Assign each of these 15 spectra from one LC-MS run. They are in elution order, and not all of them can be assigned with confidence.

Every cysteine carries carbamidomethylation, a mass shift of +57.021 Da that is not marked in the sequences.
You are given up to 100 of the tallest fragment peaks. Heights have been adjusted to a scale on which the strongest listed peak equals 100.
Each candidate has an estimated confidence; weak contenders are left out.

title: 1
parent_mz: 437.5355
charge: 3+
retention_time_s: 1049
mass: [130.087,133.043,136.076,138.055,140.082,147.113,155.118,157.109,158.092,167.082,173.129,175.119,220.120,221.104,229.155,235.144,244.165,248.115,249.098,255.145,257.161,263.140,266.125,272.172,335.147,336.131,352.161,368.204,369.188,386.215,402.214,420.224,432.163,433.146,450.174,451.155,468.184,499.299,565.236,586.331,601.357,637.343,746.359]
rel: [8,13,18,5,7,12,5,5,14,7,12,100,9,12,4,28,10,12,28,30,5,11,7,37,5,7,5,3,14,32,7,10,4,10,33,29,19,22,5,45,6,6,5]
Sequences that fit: {"QHSDPCSLNPR": 0.99}
Monoisotopic mass: 1309.5833 Da | Explained intensity: 70% | Bonds covered: 8 of 10 | From protein: von Willebrand factor (VWF, A0A9L0R734) | Organism: Equus caballus | Residues the ladder does not order: Q1-H2, S3-D4
Matched peaks: 175.119 (y1), 272.172 (y2), 386.215 (y3), 499.299 (y4), 586.331 (y5), 746.359 (y6), 266.125 (b2), 468.184 (b4), 565.236 (b5), 157.109 (y1-H2O), 158.092 (y1-NH3), 255.145 (y2-NH3), 368.204 (y3-H2O), 369.188 (y3-NH3), 248.115 (b2-H2O), 249.098 (b2-NH3), 335.147 (b3-H2O), 336.131 (b3-NH3), 450.174 (b4-H2O), 451.155 (b4-NH3), 133.043 (C(cam) immonium)

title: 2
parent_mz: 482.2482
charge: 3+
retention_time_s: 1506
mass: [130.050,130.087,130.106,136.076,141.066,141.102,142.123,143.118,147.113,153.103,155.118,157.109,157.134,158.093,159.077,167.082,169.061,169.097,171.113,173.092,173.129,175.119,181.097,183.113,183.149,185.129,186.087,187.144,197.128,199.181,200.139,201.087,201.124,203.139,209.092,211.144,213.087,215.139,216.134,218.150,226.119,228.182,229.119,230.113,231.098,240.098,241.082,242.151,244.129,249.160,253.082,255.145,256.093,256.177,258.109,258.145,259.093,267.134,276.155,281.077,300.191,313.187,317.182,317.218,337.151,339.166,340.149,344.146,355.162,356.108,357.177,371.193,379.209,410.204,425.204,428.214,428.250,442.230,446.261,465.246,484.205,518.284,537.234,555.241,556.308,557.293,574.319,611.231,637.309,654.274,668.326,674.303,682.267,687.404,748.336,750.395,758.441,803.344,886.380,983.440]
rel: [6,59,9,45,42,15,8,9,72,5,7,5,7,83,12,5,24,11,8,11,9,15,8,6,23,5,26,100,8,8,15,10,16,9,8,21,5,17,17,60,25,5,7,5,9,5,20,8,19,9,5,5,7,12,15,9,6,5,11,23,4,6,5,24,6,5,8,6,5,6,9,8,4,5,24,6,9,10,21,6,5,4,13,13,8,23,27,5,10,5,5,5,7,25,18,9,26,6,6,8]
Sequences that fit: {"NAEEDKAIQEVAK": 0.99}
Monoisotopic mass: 1443.7205 Da | Explained intensity: 39% | Bonds covered: 8 of 12 | From protein: Mannose-binding protein C (MBL2, F7CI62) | Organism: Equus caballus | Residues the ladder does not order: N1-A2, E3-K6
Matched peaks: 147.113 (y1), 218.150 (y2), 317.218 (y3), 446.261 (y4), 574.319 (y5), 687.404 (y6), 758.441 (y7), 186.087 (b2), 130.087 (y1-NH3), 200.139 (y2-H2O), 201.124 (y2-NH3), 300.191 (y3-NH3), 428.250 (y4-H2O), 556.308 (y5-H2O), 557.293 (y5-NH3), 169.061 (b2-NH3), 158.093 (a2), 313.187 (int. AIQ), 339.166 (int. QEV-H2O), 357.177 (int. QEV), 371.193 (int. IQE), 428.214 (int. QEVA), 442.230 (int. AIQE)

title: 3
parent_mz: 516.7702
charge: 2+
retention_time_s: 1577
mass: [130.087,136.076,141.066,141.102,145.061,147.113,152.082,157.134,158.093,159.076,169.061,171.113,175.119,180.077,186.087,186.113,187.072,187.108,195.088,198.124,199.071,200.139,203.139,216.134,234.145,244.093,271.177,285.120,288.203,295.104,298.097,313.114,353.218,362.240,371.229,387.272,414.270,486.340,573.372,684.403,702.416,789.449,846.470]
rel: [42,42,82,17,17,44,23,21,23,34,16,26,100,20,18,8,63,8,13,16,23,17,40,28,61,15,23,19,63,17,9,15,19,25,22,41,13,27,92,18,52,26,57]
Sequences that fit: {"ADGSESVVLR": 0.99}
Monoisotopic mass: 1031.5247 Da | Explained intensity: 51% | Bonds covered: 8 of 9 | From protein: Prolow-density lipoprotein receptor-related protein 1 (LRP1, F6PMY4) | Organism: Equus caballus | Residues the ladder does not order: A1-D2
Matched peaks: 175.119 (y1), 288.203 (y2), 387.272 (y3), 486.340 (y4), 573.372 (y5), 702.416 (y6), 789.449 (y7), 846.470 (y8), 187.072 (b2), 244.093 (b3), 158.093 (y1-NH3), 271.177 (y2-NH3), 684.403 (y6-H2O), 169.061 (b2-H2O), 313.114 (b4-H2O), 159.076 (a2), 145.061 (int. GS), 187.108 (int. SV)

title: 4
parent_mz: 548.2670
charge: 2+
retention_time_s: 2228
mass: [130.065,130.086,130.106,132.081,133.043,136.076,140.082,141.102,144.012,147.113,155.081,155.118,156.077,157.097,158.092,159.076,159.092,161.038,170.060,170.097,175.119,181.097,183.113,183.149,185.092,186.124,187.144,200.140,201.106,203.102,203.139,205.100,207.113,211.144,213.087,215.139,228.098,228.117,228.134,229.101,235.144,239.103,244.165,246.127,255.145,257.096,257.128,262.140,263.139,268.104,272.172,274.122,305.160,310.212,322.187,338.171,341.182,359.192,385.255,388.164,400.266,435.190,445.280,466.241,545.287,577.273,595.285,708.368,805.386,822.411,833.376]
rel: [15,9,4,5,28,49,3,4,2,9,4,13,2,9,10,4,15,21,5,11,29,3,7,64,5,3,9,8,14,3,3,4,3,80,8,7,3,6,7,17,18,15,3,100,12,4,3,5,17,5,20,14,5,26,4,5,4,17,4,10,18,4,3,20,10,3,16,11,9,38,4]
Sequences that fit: {"CINLEGSFR": 0.99}
Monoisotopic mass: 1094.5179 Da | Explained intensity: 32% | Bonds covered: 6 of 8 | From protein: Latent-transforming growth factor beta-binding protein 2 (LTBP2, A0A3Q2GXC3) | Organism: Equus caballus | Residues the ladder does not order: C1-I2, G6-S7
Matched peaks: 175.119 (y1), 322.187 (y2), 466.241 (y4), 595.285 (y5), 708.368 (y6), 822.411 (y7), 274.122 (b2), 388.164 (b3), 158.092 (y1-NH3), 305.160 (y2-NH3), 577.273 (y5-H2O), 805.386 (y7-NH3), 133.043 (a1), 246.127 (a2)

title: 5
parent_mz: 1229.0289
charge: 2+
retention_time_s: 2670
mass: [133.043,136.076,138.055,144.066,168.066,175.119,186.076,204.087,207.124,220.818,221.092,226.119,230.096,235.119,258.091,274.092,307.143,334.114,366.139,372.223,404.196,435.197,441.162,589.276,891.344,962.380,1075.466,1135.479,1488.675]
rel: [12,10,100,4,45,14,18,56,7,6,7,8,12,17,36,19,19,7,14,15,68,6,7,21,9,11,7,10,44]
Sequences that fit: {"YGFCPHEALFTMGGNADGQPCK": 0.90}
Monoisotopic mass: 2456.0348 Da | Explained intensity: 28% | Bonds covered: 7 of 21 | Residues the ladder does not order: Y1-G2, F3-E7, F10-D17, G18-Q19, C21-K22
Matched peaks: 307.143 (y2), 404.196 (y3), 589.276 (y5), 221.092 (b2), 891.344 (b7), 962.380 (b8), 1075.466 (b9), 435.197 (int. PHEA), 133.043 (C(cam) immonium), 136.076 (Y immonium)

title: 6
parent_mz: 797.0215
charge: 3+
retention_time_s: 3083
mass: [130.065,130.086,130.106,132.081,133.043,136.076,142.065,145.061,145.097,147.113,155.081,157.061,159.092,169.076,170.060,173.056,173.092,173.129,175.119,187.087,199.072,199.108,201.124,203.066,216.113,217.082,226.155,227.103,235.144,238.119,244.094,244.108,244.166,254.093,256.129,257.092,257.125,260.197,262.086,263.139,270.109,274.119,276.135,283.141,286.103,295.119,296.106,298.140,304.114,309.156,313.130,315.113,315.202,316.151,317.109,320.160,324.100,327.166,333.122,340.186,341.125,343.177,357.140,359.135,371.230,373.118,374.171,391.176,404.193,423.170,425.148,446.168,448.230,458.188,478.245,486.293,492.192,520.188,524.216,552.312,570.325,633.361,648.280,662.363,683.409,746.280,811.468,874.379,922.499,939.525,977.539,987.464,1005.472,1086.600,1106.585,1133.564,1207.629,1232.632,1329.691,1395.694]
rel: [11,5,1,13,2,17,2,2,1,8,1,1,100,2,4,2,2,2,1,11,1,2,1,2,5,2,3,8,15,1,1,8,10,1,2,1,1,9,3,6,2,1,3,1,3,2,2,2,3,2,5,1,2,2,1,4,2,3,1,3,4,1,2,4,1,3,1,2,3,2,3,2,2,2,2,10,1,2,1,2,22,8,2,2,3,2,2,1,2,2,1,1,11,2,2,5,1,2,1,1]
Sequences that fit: {"DGWSDTATCYVKPCDFPEIK": 0.99}
Monoisotopic mass: 2388.0402 Da | Explained intensity: 65% | Bonds covered: 11 of 19 | From protein: Complement factor H (CFH, A0A9L0SDG6) | Organism: Equus caballus | Residues the ladder does not order: D1-G2, D5-C9, P13-D15, P17-E18
Matched peaks: 147.113 (y1), 260.197 (y2), 486.293 (y4), 633.361 (y5), 1005.472 (y8), 1133.564 (y9), 1232.632 (y10), 1395.694 (y11), 173.056 (b2), 359.135 (b3), 446.168 (b4), 130.086 (y1-NH3), 371.230 (y3-H2O), 987.464 (y8-H2O), 341.125 (b3-H2O), 145.061 (a2), 145.097 (int. TA-CO), 155.081 (int. TA-H2O), 173.092 (int. TA), 199.072 (int. DT-H2O), 199.108 (int. PE-CO), 203.066 (int. SD), 216.113 (int. GW-CO), 217.082 (int. DT), 226.155 (int. KP), 227.103 (int. PE), 235.144 (int. YV-CO), 244.108 (int. GW), 262.086 (int. TC), 263.139 (int. YV), 274.119 (int. WS), 286.103 (int. SDT-H2O), 296.106 (int. CY-CO), 304.114 (int. SDT), 315.113 (int. ATC-H2O), 324.100 (int. CY), 333.122 (int. ATC), 340.186 (int. PEI), 373.118 (int. PCD), 374.171 (int. FPE), 423.170 (int. CYV), 425.148 (int. TCY), 520.188 (int. PCDF), 524.216 (int. TCYV), 746.280 (int. PCDFPE), 133.043 (C(cam) immonium), 136.076 (Y immonium), 159.092 (W immonium)

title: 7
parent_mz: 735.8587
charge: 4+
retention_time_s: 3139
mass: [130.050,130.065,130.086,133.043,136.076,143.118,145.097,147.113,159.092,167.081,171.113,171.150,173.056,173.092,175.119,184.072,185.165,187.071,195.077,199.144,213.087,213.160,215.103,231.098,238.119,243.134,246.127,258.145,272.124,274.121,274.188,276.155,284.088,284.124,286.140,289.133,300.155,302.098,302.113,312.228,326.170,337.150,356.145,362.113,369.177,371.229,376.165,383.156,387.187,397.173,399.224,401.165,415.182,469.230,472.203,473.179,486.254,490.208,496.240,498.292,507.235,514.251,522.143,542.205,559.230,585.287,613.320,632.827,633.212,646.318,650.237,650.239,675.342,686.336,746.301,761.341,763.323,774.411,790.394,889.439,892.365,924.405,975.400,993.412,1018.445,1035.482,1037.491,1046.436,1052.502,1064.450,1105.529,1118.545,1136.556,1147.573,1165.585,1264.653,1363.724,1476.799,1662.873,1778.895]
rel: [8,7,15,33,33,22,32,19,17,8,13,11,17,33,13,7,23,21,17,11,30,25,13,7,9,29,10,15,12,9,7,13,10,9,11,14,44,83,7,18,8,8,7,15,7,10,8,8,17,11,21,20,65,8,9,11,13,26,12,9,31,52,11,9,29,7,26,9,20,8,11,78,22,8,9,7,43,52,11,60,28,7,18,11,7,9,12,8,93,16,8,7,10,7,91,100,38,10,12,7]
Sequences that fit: {"KCSNCLETAVDGELVVLYDVNREEK": 0.99}
Monoisotopic mass: 2939.4005 Da | Explained intensity: 77% | Bonds covered: 19 of 24 | From protein: Inter-alpha-trypsin inhibitor heavy chain 2 (ITIH2, F7DAF6) | Organism: Equus caballus | Residues the ladder does not order: K1-C2, V10-D11, G12-E13, N21-E23
Matched peaks: 147.113 (y1), 276.155 (y2), 675.342 (y5), 774.411 (y6), 889.439 (y7), 1052.502 (y8), 1165.585 (y9), 1264.653 (y10), 632.827 (y10²⁺), 1363.724 (y11), 1476.799 (y12), 1662.873 (y14), 289.133 (b2), 376.165 (b3), 490.208 (b4), 650.239 (b5), 763.323 (b6), 892.365 (b7), 993.412 (b8), 1064.450 (b9), 130.086 (y1-NH3), 258.145 (y2-H2O), 387.187 (y3-H2O), 1035.482 (y8-NH3), 1147.573 (y9-H2O), 473.179 (b4-NH3), 633.212 (b5-NH3), 746.301 (b6-NH3), 975.400 (b8-H2O), 1046.436 (b9-H2O), 143.118 (int. AV-CO), 145.097 (int. TA-CO), 171.113 (int. AV), 171.150 (int. VV-CO), 173.056 (int. DG), 173.092 (int. TA), 185.165 (int. LV-CO), 187.071 (int. GE), 199.144 (int. VV), 213.087 (int. ET-H2O), 213.160 (int. LV), 215.103 (int. VD), 231.098 (int. ET), 243.134 (int. LE), 246.127 (int. CL-CO), 272.124 (int. VDG), 274.121 (int. CL), 284.088 (int. DGE-H2O), 286.140 (int. AVD), 300.155 (int. GEL), 302.098 (int. DGE), 312.228 (int. LVV), 362.113 (int. CSN), 399.224 (int. GELV), 401.165 (int. VDGE), 415.182 (int. DGEL), 522.143 (int. CSNC), 133.043 (C(cam) immonium), 136.076 (Y immonium)

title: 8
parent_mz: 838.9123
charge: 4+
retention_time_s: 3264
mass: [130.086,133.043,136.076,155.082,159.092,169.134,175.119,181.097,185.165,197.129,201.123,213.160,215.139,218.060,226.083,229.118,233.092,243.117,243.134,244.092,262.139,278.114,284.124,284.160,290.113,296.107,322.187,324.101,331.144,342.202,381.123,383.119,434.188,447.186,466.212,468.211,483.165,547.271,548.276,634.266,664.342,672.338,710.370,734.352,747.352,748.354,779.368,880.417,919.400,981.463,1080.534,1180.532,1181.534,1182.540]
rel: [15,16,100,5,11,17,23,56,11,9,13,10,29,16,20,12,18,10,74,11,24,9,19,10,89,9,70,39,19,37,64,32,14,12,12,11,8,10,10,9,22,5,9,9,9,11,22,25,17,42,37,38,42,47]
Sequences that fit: {"LEVLGCPVSPVHSYYTQNEVVTTDNLDFR": 0.90}
Monoisotopic mass: 3351.6082 Da | Explained intensity: 40% | Bonds covered: 10 of 28 | From protein: Adipocyte enhancer-binding protein 1 (AEBP1, F7C2Y5) | Organism: Equus caballus | Residues the ladder does not order: L1-E2, L4-C6, P7-V20, N25-D27
Matched peaks: 175.119 (y1), 322.187 (y2), 664.342 (y5), 779.368 (y6), 880.417 (y7), 981.463 (y8), 1080.534 (y9), 243.134 (b2), 342.202 (b3), 672.338 (b6), 215.139 (a2), 284.160 (int. PVS), 331.144 (int. LGC), 133.043 (C(cam) immonium), 136.076 (Y immonium)

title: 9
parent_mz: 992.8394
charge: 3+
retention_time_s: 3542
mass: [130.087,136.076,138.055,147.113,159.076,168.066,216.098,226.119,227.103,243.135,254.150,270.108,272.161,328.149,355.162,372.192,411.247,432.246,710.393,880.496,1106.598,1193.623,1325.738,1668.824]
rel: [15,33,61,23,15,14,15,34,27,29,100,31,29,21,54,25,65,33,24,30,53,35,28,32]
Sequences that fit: {"ASLEPGAEPETIISSGLMSPEGLAIDHVR": 0.90}
Monoisotopic mass: 2975.4910 Da | Explained intensity: 70% | Bonds covered: 8 of 28 | From protein: Nidogen 2 (NID2, F6VYL1) | Organism: Equus caballus | Residues the ladder does not order: A1-S2, E4-I13, S14-M18, P20-E21, G22-L23, A24-D26, H27-R29
Matched peaks: 411.247 (y3), 710.393 (y6), 880.496 (y8), 1106.598 (y10), 1193.623 (y11), 1668.824 (y16), 159.076 (b2), 272.161 (b3), 432.246 (y8-NH3²⁺), 254.150 (b3-H2O), 226.119 (int. PGA), 227.103 (int. EP), 243.135 (int. LE), 328.149 (int. PET), 355.162 (int. EPGA)

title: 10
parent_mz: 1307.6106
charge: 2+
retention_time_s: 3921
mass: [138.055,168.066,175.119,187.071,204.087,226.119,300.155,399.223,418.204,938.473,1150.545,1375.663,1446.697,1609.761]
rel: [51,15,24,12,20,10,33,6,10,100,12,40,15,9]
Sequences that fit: {"DALVDFSEQYAPQPDPYFIQDR": 0.90}
Monoisotopic mass: 2613.2023 Da | Explained intensity: 76% | Bonds covered: 10 of 21 | From protein: Latent-transforming growth factor beta-binding protein 1 (LTBP1, F6W6E8) | Organism: Equus caballus | Residues the ladder does not order: D1-A2, D5-Q9, P12-Q13, P14-D15, P16-I19, Q20-D21
Matched peaks: 175.119 (y1), 418.204 (y3), 938.473 (y7), 1150.545 (y9), 1375.663 (y11), 1446.697 (y12), 1609.761 (y13), 187.071 (b2), 300.155 (b3), 399.223 (b4), 226.119 (int. PQ)

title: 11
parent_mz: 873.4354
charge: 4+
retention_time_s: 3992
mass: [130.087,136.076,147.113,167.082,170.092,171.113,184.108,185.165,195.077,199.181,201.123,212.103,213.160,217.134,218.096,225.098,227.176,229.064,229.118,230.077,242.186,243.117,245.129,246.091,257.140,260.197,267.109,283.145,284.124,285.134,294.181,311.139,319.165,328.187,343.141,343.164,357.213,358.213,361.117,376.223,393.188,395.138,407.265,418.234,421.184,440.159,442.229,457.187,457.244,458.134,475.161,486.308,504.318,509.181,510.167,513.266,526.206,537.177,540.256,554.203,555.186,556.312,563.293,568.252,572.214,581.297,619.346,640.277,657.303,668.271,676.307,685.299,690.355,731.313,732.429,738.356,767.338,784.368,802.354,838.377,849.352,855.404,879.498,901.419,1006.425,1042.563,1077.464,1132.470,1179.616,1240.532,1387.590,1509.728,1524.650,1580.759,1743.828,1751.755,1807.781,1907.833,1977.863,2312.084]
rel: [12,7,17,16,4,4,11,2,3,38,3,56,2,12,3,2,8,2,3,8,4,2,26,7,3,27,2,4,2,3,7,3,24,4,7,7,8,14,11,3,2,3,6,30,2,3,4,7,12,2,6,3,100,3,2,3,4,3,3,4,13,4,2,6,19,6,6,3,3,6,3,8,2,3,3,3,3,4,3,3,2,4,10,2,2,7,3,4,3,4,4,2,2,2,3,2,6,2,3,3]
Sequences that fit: {"LLPNMNDIVAVGPEHFYATNDHYFLDPFLK": 0.90}
Monoisotopic mass: 3489.7067 Da | Explained intensity: 46% | Bonds covered: 12 of 29 | From protein: Paraoxonase (PON1, F7DTV1) | Organism: Equus caballus | Residues the ladder does not order: P3-F16, Y17-A18, T19-D21
Matched peaks: 147.113 (y1), 260.197 (y2), 407.265 (y3), 504.318 (y4), 619.346 (y5), 732.429 (y6), 879.498 (y7), 1042.563 (y8), 1179.616 (y9), 1509.728 (y12), 1743.828 (y14), 227.176 (b2), 2312.084 (b21), 130.087 (y1-NH3), 242.186 (y2-H2O), 486.308 (y4-H2O), 513.266 (y8-NH3²⁺), 199.181 (a2), 284.124 (int. GPE), 328.187 (int. DIV), 343.141 (int. PNM), 343.164 (int. NDI), 358.213 (int. PFL), 361.117 (int. MND), 421.184 (int. GPEH), 442.229 (int. NDIV), 457.187 (int. PNMN), 475.161 (int. NMND), 572.214 (int. PNMND), 685.299 (int. PNMNDI), 136.076 (Y immonium)

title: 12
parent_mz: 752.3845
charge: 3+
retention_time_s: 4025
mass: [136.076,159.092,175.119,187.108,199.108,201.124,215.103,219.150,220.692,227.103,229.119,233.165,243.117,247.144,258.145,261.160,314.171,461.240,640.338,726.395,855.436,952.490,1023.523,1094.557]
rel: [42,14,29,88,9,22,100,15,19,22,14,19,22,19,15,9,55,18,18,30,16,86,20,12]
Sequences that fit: {"DVVFLIDGSQSAAPEFQYIR": 0.90}
Monoisotopic mass: 2254.1270 Da | Explained intensity: 88% | Bonds covered: 9 of 19 | From protein: Collagen alpha-3(VI) chain (COL6A3, A0A5F5PTP6) | Organism: Equus caballus | Residues the ladder does not order: D1-V2, L5-S11, F16-I19
Matched peaks: 175.119 (y1), 726.395 (y5), 855.436 (y6), 952.490 (y7), 1023.523 (y8), 1094.557 (y9), 215.103 (b2), 314.171 (b3), 461.240 (b4), 187.108 (a2), 199.108 (int. PE-CO), 201.124 (int. ID-CO), 219.150 (int. VF-CO), 227.103 (int. PE), 229.119 (int. ID), 233.165 (int. FL-CO), 247.144 (int. VF), 261.160 (int. FL), 136.076 (Y immonium)

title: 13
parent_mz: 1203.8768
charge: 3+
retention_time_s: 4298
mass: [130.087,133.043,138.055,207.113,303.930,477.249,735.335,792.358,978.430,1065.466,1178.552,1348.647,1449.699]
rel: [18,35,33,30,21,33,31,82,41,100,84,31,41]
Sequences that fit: {"DSCQGDSGGPHVTEVEGTSFLTGIISWGEECAVK": 0.60, "something unlisted": 0.40}
Matched peaks: 477.249 (y4), 735.335 (y6), 792.358 (y7), 978.430 (y8), 1065.466 (y9), 1178.552 (y10), 1348.647 (y12), 1449.699 (y13), 130.087 (y1-NH3), 133.043 (C(cam) immonium)

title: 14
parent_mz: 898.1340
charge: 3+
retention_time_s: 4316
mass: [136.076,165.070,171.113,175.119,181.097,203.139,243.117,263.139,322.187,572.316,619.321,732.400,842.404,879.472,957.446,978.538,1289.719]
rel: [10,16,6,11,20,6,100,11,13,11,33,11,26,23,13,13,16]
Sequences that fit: {"AADKAELEEIAFDPTLVFIPAEFR": 0.90}
Monoisotopic mass: 2691.3796 Da | Explained intensity: 39% | Bonds covered: 8 of 23 | From protein: Collagen alpha-3(VI) chain (COL6A3, A0A5F5PTP6) | Organism: Equus caballus | Residues the ladder does not order: A1-E9, I10-D13, P14-L16, P20-E22
Matched peaks: 175.119 (y1), 322.187 (y2), 619.321 (y5), 732.400 (y6), 879.472 (y7), 978.538 (y8), 1289.719 (y11), 957.446 (b9)

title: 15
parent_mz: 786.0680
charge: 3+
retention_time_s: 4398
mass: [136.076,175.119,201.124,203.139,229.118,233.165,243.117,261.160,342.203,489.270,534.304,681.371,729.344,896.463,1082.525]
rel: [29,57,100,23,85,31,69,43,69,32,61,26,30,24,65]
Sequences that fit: {"DIIFLLDGSSNVGETNFPYVR": 0.90}
Monoisotopic mass: 2355.1747 Da | Explained intensity: 84% | Bonds covered: 8 of 20 | From protein: Collagen alpha-3(VI) chain (COL6A3, A0A5F5PTP6) | Organism: Equus caballus | Residues the ladder does not order: D1-I2, L5-V12, G13-E14, T15-N16, P18-V20
Matched peaks: 175.119 (y1), 534.304 (y4), 681.371 (y5), 896.463 (y7), 1082.525 (y9), 229.118 (b2), 342.203 (b3), 489.270 (b4), 201.124 (a2), 233.165 (int. IF-CO), 261.160 (int. IF), 136.076 (Y immonium)

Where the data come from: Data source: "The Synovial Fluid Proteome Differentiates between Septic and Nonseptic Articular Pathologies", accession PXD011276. The specimen is from Equus caballus. Synovial fluid treated with hyaluronidase, low-abundance proteins enriched with ProteoMiner beads, on-bead trypsin digestion with RapiGest; nano-LC C18 2 h gradient, Q Exactive HF positive DDA top12 HCD; Progenesis QI label-free quantification. The sample: material: synovial fluid; health: osteoarthritis; extract: ProteoMiner low-abundance protein enrichment, on-bead tryptic digest. Proteins were digested with trypsin.